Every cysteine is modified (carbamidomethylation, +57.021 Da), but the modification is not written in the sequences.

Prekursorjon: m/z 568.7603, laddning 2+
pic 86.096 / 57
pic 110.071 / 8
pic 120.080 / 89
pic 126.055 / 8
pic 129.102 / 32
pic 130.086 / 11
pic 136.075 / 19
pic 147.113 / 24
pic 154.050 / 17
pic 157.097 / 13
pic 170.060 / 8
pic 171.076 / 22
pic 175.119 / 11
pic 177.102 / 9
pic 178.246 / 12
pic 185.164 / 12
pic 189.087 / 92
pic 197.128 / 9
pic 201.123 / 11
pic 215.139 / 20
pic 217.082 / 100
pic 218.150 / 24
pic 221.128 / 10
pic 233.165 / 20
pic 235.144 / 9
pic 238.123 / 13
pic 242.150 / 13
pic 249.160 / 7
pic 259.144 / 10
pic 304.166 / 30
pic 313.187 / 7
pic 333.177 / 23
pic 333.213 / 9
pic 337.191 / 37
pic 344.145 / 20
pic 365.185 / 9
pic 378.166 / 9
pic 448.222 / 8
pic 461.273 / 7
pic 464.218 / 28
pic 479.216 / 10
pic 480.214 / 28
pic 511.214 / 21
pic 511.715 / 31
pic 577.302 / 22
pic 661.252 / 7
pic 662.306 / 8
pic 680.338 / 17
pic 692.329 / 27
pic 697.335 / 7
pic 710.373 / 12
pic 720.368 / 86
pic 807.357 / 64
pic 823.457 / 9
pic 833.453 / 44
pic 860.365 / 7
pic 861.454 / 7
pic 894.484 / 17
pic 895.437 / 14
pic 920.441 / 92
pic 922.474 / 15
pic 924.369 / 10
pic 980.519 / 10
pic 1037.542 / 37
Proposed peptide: SELDDLMDAK 99%
Modifications: none
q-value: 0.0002
Protein match: Glycine cleavage system H protein (gcvH, A0A0H5B6Z5)
Position in protein: 109-118
Organism: Prevotella intermedia
Residues the ladder does not order: S1-E2
Peaks accounted for:
pic 86.096 / 57 [imm. L/I]
pic 110.071 / 8 [?]
pic 120.080 / 89 [?]
pic 126.055 / 8 [?]
pic 129.102 / 32 [y(1)-18]
pic 130.086 / 11 [y(1)-17]
pic 136.075 / 19 [?]
pic 147.113 / 24 [y(1)]
pic 154.050 / 17 [?]
pic 157.097 / 13 [?]
pic 170.060 / 8 [?]
pic 171.076 / 22 [?]
pic 175.119 / 11 [?]
pic 177.102 / 9 [?]
pic 178.246 / 12 [?]
pic 185.164 / 12 [?]
pic 189.087 / 92 [a(2)]
pic 197.128 / 9 [?]
pic 201.123 / 11 [y(2)-17]
pic 215.139 / 20 [?]
pic 217.082 / 100 [b(2)]
pic 218.150 / 24 [y(2)]
pic 221.128 / 10 [?]
pic 233.165 / 20 [?]
pic 235.144 / 9 [?]
pic 238.123 / 13 [?]
pic 242.150 / 13 [?]
pic 249.160 / 7 [?]
pic 259.144 / 10 [?]
pic 304.166 / 30 [?]
pic 313.187 / 7 [?]
pic 333.177 / 23 [y(3)]
pic 333.213 / 9 [?]
pic 337.191 / 37 [?]
pic 344.145 / 20 [internal LDD]
pic 365.185 / 9 [?]
pic 378.166 / 9 [?]
pic 448.222 / 8 [?]
pic 461.273 / 7 [?]
pic 464.218 / 28 [y(4)]
pic 479.216 / 10 [?]
pic 480.214 / 28 [?]
pic 511.214 / 21 [?]
pic 511.715 / 31 [?]
pic 577.302 / 22 [y(5)]
pic 661.252 / 7 [?]
pic 662.306 / 8 [?]
pic 680.338 / 17 [?]
pic 692.329 / 27 [y(6)]
pic 697.335 / 7 [?]
pic 710.373 / 12 [?]
pic 720.368 / 86 [?]
pic 807.357 / 64 [y(7)]
pic 823.457 / 9 [?]
pic 833.453 / 44 [?]
pic 860.365 / 7 [?]
pic 861.454 / 7 [?]
pic 894.484 / 17 [?]
pic 895.437 / 14 [?]
pic 920.441 / 92 [y(8)]
pic 922.474 / 15 [?]
pic 924.369 / 10 [?]
pic 980.519 / 10 [?]
pic 1037.542 / 37 [?]
Likely interfering peptide: AGIALTDTFVK, charge 2, m/z 568.32; its peaks: 242.150 (b(3)), 313.187 (b(4)), 710.373 (y(6)), 823.457 (y(7))

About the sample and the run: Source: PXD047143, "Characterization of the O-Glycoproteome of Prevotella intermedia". Source organism: Prevotella intermedia ATCC 25611 = DSM 20706. Sample conditions: strain: ATCC 25611. Enzyme: trypsin. The data come from Orbitrap Fusion Lumos.